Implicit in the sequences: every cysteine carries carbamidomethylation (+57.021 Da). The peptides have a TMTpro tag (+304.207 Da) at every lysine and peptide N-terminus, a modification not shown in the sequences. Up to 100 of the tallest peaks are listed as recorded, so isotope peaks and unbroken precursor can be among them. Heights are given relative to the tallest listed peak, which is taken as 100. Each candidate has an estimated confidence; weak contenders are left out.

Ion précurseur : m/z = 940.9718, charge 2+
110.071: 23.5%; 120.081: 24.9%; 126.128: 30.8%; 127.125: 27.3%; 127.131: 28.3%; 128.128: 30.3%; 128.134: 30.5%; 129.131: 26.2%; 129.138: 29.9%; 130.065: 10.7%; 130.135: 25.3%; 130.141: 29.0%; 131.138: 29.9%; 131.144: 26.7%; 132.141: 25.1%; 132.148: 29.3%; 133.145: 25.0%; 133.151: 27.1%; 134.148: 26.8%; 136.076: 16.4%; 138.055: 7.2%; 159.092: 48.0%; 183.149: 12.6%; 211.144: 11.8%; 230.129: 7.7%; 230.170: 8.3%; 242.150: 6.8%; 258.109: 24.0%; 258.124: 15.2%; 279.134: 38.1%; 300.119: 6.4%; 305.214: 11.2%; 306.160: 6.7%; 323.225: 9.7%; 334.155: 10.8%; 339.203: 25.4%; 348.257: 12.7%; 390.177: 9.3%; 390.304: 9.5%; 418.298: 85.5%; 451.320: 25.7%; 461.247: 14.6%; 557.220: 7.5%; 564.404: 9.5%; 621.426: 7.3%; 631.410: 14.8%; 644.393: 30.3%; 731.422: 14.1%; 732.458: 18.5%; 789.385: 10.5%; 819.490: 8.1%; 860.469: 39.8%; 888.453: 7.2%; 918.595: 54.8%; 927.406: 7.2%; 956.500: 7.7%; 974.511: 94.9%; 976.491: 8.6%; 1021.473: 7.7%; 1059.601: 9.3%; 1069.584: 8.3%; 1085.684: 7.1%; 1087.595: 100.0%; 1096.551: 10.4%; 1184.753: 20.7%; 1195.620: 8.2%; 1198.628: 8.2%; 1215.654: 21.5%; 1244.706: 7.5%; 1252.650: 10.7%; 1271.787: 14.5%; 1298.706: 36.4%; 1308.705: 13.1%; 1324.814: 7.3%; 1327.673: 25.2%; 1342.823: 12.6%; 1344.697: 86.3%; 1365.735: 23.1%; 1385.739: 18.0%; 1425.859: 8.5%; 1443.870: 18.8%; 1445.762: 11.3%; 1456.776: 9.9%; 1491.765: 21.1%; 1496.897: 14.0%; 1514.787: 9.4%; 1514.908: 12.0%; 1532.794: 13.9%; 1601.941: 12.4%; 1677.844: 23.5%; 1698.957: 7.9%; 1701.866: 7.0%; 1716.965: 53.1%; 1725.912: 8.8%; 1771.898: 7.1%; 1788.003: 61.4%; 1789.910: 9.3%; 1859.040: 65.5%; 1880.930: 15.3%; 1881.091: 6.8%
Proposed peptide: LPESENLQEFWAN
Reliability: 0.99
Molecular formula: C79[13C]7H126N18[15N]2O27 | Theoretical neutral mass: 1879.9277 Da | Precursor mass error: +0.7 ppm | Share of listed intensity explained: 54% | Peptide ends: one end was not made by the enzyme | Residues whose order the peaks leave open: P2-E3, A12-N13
Annotation:
120.08 → imm. F
126.13 → reporter
127.13 → reporter
127.13 → reporter
128.13 → reporter
128.13 → reporter
129.13 → reporter
129.14 → reporter
130.14 → reporter
130.14 → reporter
131.14 → reporter
131.14 → reporter
132.14 → reporter
132.15 → reporter
133.15 → reporter
133.15 → reporter
134.15 → reporter
159.09 → imm. W
305.21 → cleaved tag
390.18 → y3
390.30 → a1
418.30 → b1
557.22 → internal PESEN
644.39 → b3
731.42 → b4
860.47 → b5
956.50 → b6-H2O
974.51 → b6
1021.47 → y8
1059.60 → a7
1069.58 → b7-H2O
1087.60 → b7
1198.63 → b8-NH3
1215.65 → b8
1327.67 → b9-NH3
1344.70 → b9
1491.77 → b10
1677.84 → b11
1880.93 → prec

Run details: The sample under study is from Rattus norvegicus. Sample conditions: material: hippocampus; time: young adult (8 weeks old at start); tmt mix: ethanol gavage and water gavage rats; fraction: 19. Digestion of the proteins employed trypsin. The instrument used was Q Exactive HF.